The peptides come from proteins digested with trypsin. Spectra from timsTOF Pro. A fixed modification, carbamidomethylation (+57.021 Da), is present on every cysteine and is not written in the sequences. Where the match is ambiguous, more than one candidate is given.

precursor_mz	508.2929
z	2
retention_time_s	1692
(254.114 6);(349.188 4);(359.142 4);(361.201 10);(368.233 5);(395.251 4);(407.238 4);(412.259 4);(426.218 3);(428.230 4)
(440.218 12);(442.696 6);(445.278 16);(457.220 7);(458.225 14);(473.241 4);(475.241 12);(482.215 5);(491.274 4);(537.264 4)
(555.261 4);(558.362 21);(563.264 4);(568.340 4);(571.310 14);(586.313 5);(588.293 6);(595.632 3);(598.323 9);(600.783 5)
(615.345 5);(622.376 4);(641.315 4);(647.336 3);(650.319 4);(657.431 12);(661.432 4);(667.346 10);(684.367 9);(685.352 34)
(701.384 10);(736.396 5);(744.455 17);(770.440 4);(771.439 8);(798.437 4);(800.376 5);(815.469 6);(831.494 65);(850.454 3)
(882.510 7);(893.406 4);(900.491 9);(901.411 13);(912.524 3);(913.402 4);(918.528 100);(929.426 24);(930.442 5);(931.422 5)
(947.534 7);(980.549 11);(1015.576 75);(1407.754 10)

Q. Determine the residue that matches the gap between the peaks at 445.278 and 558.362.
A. Difference 113.084, in line with leucine or isoleucine (L/I) (residue mass 113.084).

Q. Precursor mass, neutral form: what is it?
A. 1014.571 Da = 2 × (m/z − 1.00728).

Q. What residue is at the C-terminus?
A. K, lysine.

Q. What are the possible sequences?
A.
1) PSSSVLNLAK: 0.99

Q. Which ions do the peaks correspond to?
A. b3-H2O = 254.11, internal LNLA = 412.26, b5-H2O = 440.22, y4 = 445.28, b5 = 458.23, y5 = 558.36, b6 = 571.31, y6 = 657.43, b7-H2O = 667.35, b7 = 685.35, a8 = 770.44, b8 = 798.44, y8 = 831.49, y9 = 918.53, precursor = 1015.58

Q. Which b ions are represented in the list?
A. b5, b6, b7 and b8.

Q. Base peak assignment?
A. That peak, m/z 918.528, is y9: the last 9 residues (SSSVLNLAK), charge 1+.

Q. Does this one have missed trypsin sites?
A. None were missed.